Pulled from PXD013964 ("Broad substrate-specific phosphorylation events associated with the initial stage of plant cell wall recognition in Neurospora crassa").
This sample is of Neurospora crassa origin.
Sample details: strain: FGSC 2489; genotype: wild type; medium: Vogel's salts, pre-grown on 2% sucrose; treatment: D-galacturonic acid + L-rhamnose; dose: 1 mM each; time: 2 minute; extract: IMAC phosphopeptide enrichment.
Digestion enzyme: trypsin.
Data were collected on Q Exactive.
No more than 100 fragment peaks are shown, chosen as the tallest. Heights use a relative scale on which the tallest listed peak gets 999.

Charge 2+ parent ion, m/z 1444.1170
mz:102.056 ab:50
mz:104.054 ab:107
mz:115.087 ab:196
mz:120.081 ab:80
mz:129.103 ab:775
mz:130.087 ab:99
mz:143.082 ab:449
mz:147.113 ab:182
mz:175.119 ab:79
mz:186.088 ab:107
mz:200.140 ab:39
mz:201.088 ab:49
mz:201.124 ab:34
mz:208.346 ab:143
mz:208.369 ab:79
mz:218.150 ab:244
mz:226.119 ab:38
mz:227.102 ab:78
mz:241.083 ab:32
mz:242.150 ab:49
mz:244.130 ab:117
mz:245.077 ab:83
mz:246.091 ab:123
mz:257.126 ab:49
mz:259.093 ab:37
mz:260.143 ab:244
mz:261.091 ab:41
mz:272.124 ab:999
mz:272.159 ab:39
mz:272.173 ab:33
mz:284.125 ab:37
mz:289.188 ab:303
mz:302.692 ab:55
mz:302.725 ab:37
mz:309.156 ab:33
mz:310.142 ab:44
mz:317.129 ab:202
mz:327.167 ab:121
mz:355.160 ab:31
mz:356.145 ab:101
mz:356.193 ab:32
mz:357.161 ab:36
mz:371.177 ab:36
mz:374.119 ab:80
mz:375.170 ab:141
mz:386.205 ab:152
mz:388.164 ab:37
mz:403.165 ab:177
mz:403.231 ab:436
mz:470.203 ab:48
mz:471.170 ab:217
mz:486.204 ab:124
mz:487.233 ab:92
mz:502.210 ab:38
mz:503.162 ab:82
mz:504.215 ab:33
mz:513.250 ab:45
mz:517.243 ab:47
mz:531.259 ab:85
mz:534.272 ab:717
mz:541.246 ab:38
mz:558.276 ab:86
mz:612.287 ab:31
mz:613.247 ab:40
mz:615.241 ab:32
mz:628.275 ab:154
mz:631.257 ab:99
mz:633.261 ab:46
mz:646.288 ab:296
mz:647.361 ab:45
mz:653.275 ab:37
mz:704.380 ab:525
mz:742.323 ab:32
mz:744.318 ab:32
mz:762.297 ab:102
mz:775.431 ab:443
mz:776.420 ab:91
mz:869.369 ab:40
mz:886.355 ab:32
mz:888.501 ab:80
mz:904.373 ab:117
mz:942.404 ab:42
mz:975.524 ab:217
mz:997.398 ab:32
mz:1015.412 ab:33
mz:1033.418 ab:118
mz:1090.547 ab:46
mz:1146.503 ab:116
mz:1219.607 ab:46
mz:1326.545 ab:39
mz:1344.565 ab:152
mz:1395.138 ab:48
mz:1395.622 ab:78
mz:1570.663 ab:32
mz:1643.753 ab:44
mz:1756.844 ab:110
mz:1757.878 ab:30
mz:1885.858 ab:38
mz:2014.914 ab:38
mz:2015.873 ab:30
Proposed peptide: AAEMKDEEEIS(ph)EPEEDSIAGIMNAAK
ID confidence: 0.99
Modified residues: phosphorylation on S11; Molecular formula: C115H188N29O51PS2; Precursor mass error: +0.2 ppm; Intensity explained: 78%; Bonds covered: 18 of 25; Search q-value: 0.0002; Stretches of unproven order: S11-E14, E15-D16, I18-A19
Matched peaks: immonium E (102.056); immonium M (104.054); a2 (115.087); y1-H2O (129.103); y1-NH3 (130.087); b2 (143.082); y1 (147.113); int. NA (186.088); y2-H2O (200.140); int. AE (201.088); y2-NH3 (201.124); y2 (218.150); int. EP (227.102); int. EE-H2O (241.083); int. IAG (242.150); a3 (244.130); int. DE (245.077); int. MN (246.091); int. NAA (257.126); int. EE (259.093); int. MK (260.143); int. EM (261.091); b3 (272.124); y3-NH3 (272.159); y3 (289.188); int. MNA (317.129); int. EPE (356.145); int. DEE (374.119); a4 (375.170); y4-NH3 (386.205); int. MNAA (388.164); b4 (403.165); y4 (403.231); int. PEED (471.170); int. DEEE (503.162); int. EMKD (504.215); b5-H2O (513.250); y5-NH3 (517.243); b5 (531.259); y5 (534.272); b6-H2O (628.275); b6 (646.288); y6 (647.361); y7 (704.380); b8-H2O (886.355); y9 (888.501); b8 (904.373); y10 (975.524); b9-H2O (1015.412); b9 (1033.418); b10 (1146.503); y12 (1219.607); b24-H2O++ (1326.545); b12-H3PO4 (1344.565); p-H3PO4++ (1395.138); b14-H3PO4 (1570.663); y16-H3PO4 (1643.753); y17-H3PO4 (1756.844); y19-H3PO4 (2014.914)